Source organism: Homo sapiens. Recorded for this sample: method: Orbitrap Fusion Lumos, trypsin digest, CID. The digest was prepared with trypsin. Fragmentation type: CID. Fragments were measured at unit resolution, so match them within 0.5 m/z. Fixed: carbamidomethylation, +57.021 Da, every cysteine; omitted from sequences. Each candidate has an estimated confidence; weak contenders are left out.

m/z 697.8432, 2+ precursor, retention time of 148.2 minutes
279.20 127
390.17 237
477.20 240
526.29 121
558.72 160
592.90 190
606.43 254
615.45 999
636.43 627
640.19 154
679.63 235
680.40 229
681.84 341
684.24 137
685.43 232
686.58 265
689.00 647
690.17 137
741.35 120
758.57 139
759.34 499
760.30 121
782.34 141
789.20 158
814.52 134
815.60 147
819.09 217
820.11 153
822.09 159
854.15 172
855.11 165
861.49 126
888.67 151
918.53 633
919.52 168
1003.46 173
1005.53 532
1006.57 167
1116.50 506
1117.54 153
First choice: SCAASGPQPFLLF (very high, 99%)
Modified residues: only the fixed ones; Molecular formula: C64H95N15O18S; Calculated monoisotopic mass: 1393.6700 Da; Share of listed intensity explained: 49%; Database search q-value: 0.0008; Source protein: Pro-epidermal growth factor (EGF, P01133); Position in protein: 475-487; Measured neutral mass: 1393.672 Da; Termini: one end was not made by the enzyme; Stretches of unproven order: S1-A4, P7-Q8, P9-F10, L12-F13
Assignments:
- 689.00: precursor-H2O(2+)
- 918.53: y8
- 636.43: y5
- 1005.53: y9
- 1116.50: b11
- 759.34: b8
- 477.20: b5
- 390.17: b4
- 1003.46: b10
- 919.52: y8 isotope
- 1006.57: y9 isotope
- 1117.54: b11 isotope
- 279.20: y2
- 861.49: y7
- 760.30: b8 isotope
- 741.35: b8-H2O